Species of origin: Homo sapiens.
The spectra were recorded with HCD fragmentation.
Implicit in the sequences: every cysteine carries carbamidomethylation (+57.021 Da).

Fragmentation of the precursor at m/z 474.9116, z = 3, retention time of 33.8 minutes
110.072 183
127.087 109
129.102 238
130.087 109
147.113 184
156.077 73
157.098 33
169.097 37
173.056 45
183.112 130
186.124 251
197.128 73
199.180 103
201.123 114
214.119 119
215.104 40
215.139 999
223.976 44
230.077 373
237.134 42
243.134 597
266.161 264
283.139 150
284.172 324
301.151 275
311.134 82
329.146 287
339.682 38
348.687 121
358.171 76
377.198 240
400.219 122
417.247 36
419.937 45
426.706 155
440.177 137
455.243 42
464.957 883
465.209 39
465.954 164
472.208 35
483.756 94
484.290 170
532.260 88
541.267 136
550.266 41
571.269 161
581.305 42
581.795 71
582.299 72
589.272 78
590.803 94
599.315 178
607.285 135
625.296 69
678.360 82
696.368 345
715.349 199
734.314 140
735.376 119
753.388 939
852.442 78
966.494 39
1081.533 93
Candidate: IEVDGGVGPDTVHK, probability 0.99
Mods: none; Theoretical neutral mass: 1421.7151 Da; Backbone bonds with an ion: 11 of 13; Source protein: Ribulose-phosphate 3-epimerase (RPE, Q96AT9); Residues: 172-185; Taxon: Homo sapiens; Precursor neutral mass: 1421.713 Da; Residues the ladder does not order: I1-E2, T11-V12
Assignments: y1 (147.113), y2 (284.172), y4 (484.290), y5 (599.315), y6 (696.368), y6++ (348.687), y7 (753.388), y7++ (377.198), y9++ (455.243), y10 (966.494), y10++ (483.756), y11 (1081.533), y11++ (541.267), y12++ (590.803), b2 (243.134), b6 (571.269), y1-H2O (129.102), y1-NH3 (130.087), y2-H2O (266.161), y5-H2O (581.305), y6-H2O (678.360), y6-H2O++ (339.682), y7-H2O (735.376), y11-H2O++ (532.260), y12-H2O++ (581.795), a2 (215.139), GV internal (157.098), DG internal (173.056), TV-H2O internal (183.112), TV internal (201.123), GGV internal (214.119), VD internal (215.104), DGG internal (230.077), VH internal (237.134), VDGG internal (329.146), PDTVH internal (550.266), immonium H (110.072), y12-H2O++ iso1 (582.299)